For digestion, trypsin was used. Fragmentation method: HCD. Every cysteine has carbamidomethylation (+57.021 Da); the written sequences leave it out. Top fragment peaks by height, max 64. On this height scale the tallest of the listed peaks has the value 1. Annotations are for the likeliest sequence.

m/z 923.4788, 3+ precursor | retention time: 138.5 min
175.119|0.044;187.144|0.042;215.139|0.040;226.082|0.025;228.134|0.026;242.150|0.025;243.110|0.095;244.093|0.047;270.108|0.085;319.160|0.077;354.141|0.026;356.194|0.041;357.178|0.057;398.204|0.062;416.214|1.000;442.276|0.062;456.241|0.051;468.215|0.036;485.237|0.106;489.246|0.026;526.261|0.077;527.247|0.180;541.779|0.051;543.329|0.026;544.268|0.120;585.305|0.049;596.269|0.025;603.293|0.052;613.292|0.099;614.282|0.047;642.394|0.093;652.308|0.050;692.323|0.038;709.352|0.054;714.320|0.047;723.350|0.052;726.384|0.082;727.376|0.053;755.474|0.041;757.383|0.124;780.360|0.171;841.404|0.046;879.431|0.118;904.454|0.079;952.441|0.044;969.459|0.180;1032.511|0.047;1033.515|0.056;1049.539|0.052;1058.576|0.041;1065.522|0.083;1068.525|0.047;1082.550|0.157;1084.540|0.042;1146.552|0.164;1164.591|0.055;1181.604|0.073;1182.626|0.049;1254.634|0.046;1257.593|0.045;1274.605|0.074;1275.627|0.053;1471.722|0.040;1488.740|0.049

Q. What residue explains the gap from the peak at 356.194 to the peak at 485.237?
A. The peaks are 129.043 apart, matching glutamate (E) with residue mass 129.043.

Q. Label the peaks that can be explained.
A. y3 +GDK (319.160), y4 +P (416.214), y5 +Q (544.268), y7 +NV (757.383), y8 +F (904.454), y9 +Q (1032.511), y10 +N (1146.552), y11 +Q (1274.605), y13 +TL (1488.740), b2 +LN (228.134), b3 +Q (356.194), b4 +E (485.237), b5 +Q (613.292), b6 +I (726.384), b7 +D (841.404), b8 +Q (969.459), b9 +L (1082.550), b10 +V (1181.604), y4-H2O (398.204), y5-H2O (526.261), y5-NH3 (527.247), y11-NH3 (1257.593), y13-NH3 (1471.722), b4-NH3 (468.215), b5-NH3 (596.269), b6-NH3 (709.352), b8-NH3 (952.441), b9-NH3 (1065.522), b10-NH3 (1164.591), int TL-CO (187.144), int TL (215.139), int QI (242.150), int NQ (243.110), int DQ (244.093), int PGD (270.108), int QID (357.178), int DQLV (456.241), int QFNV (489.246), y9 iso1 (1033.515)

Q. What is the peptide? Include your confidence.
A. LNQEQIDQLVVTLQNQFNVQPGDK - very high, 99%

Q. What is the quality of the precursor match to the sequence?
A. Theory gives m/z 923.4786; the error is then +0.2 ppm.

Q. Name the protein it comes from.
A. Uncharacterized protein (B9G79_13130, A0A1Z3NAE9, Bdellovibrio bacteriovorus), residues 48 to 71.

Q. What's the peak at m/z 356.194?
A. The signal at m/z 356.194 is annotated b3: the first 3 residues (LNQ), charge 1+.